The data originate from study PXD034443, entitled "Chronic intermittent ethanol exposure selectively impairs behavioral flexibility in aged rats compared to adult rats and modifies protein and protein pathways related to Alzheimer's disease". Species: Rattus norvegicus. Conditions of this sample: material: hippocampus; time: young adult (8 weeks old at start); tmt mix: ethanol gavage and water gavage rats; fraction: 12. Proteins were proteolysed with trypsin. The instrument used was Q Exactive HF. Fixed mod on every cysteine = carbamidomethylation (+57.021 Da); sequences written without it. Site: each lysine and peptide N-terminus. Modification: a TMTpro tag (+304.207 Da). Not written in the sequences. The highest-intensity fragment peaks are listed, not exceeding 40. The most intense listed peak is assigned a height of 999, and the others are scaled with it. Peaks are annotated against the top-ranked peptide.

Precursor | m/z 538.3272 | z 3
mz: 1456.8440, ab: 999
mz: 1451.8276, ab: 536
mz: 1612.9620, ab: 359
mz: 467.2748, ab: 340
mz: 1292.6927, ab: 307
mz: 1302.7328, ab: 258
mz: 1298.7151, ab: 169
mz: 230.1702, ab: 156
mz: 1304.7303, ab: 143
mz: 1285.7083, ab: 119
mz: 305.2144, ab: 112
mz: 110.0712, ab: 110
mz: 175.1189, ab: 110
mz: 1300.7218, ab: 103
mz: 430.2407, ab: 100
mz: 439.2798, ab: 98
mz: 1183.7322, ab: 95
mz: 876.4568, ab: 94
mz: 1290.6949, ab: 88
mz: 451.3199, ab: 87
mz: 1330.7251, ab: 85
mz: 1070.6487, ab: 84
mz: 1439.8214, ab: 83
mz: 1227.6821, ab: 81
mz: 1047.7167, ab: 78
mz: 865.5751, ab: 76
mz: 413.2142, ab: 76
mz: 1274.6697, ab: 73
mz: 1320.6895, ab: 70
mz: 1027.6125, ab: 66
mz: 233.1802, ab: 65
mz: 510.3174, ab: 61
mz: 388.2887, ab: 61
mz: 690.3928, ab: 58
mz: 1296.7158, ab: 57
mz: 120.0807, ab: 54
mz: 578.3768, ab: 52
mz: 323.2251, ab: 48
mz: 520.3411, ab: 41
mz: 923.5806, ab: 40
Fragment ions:
- imm(F), 120.08
- y1, 175.12
- intact tag, 305.21
- y4-NH3, 413.21
- y4, 430.24
- y6, 690.39
- y8, 876.46
- b3, 923.58
- b4, 1070.65
- b5, 1183.73
- p, 1612.96
Possible peptides:
1) KGEFLPGTR [90%]
Matched intensity: 21%
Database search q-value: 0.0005
Taxon: Rattus norvegicus
Measured neutral mass: 1611.960 Da
Residues the ladder does not order: G2-E3, P6-T8